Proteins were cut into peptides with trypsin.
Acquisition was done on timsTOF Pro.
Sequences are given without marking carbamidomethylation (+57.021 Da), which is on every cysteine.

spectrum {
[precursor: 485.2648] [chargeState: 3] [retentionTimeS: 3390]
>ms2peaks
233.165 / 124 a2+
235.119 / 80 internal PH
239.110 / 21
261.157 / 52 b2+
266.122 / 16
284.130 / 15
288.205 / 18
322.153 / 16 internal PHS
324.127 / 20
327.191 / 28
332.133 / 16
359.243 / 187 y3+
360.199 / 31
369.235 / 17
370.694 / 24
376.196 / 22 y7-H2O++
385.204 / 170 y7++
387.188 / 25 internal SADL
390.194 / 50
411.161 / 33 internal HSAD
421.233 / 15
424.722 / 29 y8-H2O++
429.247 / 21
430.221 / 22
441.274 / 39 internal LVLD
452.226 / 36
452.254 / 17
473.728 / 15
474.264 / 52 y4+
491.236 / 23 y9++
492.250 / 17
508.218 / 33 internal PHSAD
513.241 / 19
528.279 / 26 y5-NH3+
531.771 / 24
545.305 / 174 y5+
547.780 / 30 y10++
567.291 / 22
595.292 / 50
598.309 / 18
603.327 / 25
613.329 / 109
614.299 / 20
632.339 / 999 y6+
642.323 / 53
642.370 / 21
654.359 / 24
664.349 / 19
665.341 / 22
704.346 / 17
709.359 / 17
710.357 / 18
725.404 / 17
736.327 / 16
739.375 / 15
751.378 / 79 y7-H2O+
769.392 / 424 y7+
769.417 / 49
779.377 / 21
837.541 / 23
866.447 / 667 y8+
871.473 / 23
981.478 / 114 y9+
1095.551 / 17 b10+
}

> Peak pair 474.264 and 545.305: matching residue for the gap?
The difference is 71.041, which corresponds to alanine (A), residue mass 71.037.

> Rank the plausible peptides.
FLVLDPHSADLAR, probability 99%